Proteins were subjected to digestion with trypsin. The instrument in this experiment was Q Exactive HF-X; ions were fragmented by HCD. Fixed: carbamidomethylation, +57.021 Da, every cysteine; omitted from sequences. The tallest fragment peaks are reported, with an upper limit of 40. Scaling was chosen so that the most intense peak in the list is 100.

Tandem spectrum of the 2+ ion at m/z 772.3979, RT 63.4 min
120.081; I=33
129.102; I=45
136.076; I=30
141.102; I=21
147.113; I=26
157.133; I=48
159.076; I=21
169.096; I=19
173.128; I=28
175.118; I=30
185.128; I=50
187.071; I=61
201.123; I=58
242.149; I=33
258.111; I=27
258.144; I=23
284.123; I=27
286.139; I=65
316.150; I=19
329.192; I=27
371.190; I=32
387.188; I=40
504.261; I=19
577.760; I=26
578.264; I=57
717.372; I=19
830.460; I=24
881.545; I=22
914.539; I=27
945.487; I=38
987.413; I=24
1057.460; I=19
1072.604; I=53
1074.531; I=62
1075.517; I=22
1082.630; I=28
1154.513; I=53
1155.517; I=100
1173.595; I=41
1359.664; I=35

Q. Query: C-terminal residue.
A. K (lysine).

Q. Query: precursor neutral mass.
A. Neutral mass = 2 × (m/z − 1.00728) = 1542.781 Da.

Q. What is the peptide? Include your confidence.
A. LAGEVEDLNVELDK
Confidence: 99%
Close rivals: none close

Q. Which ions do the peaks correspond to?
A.
y(1)	147.113
y(4)	504.261
y(6)	717.372
y(7)	830.460
y(8)	945.487
y(9)	1074.531
y(10)	1173.595
y(12)	1359.664
b(2)	185.128
b(3)	242.149
b(4)	371.190
y(1)-H2O	129.102
a(2)	157.133
internal GEV	286.139

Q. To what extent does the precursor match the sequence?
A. Theoretical m/z = 772.3961, thus error = +2.3 ppm.

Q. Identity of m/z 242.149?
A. The peak at m/z 242.149 comes from b(3), that is, the first 3 residues (LAG), charge 1+.

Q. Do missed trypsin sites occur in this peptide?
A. No site was missed.